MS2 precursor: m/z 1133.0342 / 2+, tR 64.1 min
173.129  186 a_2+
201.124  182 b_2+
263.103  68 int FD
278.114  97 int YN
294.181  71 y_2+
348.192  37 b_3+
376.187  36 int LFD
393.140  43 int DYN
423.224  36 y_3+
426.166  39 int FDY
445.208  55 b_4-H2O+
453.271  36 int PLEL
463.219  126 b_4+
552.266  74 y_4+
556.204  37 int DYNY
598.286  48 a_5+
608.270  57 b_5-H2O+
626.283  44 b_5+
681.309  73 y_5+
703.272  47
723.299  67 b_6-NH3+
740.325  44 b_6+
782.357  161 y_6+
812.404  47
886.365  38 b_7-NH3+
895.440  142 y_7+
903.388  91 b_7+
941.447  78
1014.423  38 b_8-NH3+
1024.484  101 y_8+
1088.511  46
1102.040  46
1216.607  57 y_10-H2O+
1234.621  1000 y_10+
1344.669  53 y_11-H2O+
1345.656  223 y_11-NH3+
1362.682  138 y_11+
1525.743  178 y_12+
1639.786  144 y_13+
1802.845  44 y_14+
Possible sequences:
* SLFDYNYQPLELTEEEFK - 99%
Molecular formula: C105H149N21O35
Intensity explained: 94%
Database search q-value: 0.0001
Protein's organism: Synechocystis sp.
Measured neutral mass: 2264.054 Da

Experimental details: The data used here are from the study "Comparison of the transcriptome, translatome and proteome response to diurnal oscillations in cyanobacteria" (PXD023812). In terms of species, the sample is from Synechocystis sp. PCC 6803 substr. GT-I. Conditions of this sample: strain: PCC 6803 substrain GT-I; material: cells; medium: BG-11; setting: turbidostat photobioreactor, artificial day-night light regime, 7% CO2. enzyme=trypsin. Which instrument and fragmentation? Q Exactive HF and HCD.